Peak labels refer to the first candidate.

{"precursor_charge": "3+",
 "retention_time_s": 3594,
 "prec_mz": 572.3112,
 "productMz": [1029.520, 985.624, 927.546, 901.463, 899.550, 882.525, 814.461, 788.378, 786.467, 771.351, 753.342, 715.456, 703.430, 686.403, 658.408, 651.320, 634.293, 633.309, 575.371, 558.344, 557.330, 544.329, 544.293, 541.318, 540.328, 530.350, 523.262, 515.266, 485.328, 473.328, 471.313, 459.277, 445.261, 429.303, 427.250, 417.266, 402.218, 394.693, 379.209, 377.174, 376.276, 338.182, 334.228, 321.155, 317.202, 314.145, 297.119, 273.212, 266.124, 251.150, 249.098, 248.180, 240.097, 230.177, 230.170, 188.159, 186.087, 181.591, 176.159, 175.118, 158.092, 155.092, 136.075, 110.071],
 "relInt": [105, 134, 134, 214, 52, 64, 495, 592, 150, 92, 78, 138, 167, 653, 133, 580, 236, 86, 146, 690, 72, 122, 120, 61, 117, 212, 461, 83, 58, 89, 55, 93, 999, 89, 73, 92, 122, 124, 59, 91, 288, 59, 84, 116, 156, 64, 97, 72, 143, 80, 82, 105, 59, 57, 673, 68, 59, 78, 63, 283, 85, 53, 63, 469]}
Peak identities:
* 110.071 = imm(H)
* 136.075 = imm(Y)
* 158.092 = y1-17
* 175.118 = y1
* 186.087 = internal-QG
* 230.170 = intact tag
* 251.150 = internal-LH
* 266.124 = internal-HQ
* 314.145 = internal-QGQ
* 317.202 = b1
* 321.155 = y2-17
* 338.182 = y2
* 379.209 = internal-QLH
* 394.693 = y6^2+
* 417.266 = a2
* 427.250 = b2-18
* 445.261 = b2
* 515.266 = y8^2+
* 523.262 = y4
* 530.350 = a3
* 540.328 = b3-18
* 541.318 = b3-17
* 558.344 = b3
* 634.293 = y5-17
* 651.320 = y5
* 658.408 = a4
* 686.403 = b4
* 771.351 = y6-17
* 786.467 = a5
* 788.378 = y6
* 814.461 = b5
* 899.550 = a6
* 901.463 = y7
* 927.546 = b6
* 1029.520 = y8
Ranked matches:
* (+229.16)-SQLQQLHQGQYR - confident
Mods: a TMT 6/10/11-plex tag on the N-terminus | Monoisotopic mass: 1713.9114 Da | Mass error: +0.2 ppm | Intensity explained: 75% | Bonds covered: 10 of 11 | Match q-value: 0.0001 | Residues the ladder does not order: G9-Q10

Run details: In terms of species, the sample is from Sus scrofa domesticus. Lung proteins extracted by boiling in SDS/NP-40 lysis buffer, BCA and in-gel quantitation, TMT 11-plex labelling, peptide fractionation, Orbitrap LC-MS with MS2, SPS-MS3 or RTS-MS3 acquisition. Digest: trypsin. Spectra were recorded on Orbitrap Fusion Lumos using HCD fragmentation.